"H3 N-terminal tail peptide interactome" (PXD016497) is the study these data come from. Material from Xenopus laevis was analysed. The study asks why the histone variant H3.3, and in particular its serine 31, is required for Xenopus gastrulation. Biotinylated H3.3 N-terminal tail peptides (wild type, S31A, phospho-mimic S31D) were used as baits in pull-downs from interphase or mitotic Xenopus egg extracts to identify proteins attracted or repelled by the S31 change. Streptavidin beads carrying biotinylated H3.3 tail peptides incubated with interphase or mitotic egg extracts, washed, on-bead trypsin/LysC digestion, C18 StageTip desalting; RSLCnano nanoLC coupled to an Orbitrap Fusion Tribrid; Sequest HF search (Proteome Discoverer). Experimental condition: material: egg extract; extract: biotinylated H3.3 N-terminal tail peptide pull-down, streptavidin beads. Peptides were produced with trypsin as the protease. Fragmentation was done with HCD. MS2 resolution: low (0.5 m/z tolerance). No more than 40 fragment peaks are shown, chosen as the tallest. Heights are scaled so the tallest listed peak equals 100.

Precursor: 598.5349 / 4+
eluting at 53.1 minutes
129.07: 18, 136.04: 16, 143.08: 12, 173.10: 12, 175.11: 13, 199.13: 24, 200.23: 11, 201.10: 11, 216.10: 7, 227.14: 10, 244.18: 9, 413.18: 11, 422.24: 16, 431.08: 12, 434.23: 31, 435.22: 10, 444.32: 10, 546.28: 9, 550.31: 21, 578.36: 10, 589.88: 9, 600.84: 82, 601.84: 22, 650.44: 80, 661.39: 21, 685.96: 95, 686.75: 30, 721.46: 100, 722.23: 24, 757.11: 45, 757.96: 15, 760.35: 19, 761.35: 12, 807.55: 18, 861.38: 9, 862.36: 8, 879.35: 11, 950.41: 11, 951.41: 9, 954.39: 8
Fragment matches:
175.11	y1
434.23	y4
550.31	y9^2+
600.84	y10^2+
650.44	y11^2+
685.96	y12^2+
721.46	y13^2+
757.11	y14^2+
807.55	y15^2+
879.35	b7
950.41	b8
954.39	y8-NH3
216.10	b3-H2O^2+
546.28	b4-H2O
760.35	b6-H2O
861.38	b7-H2O
136.04	immonium Y
435.22	y4 isotope
Possible peptides:
1. EYRDLTTAAAVTQCYRDMGAR (0.90)
Theoretical neutral mass: 2390.1107 Da
Share of listed intensity explained: 65%
Bond coverage: 9 of 20
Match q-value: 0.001
Measured neutral mass: 2390.110 Da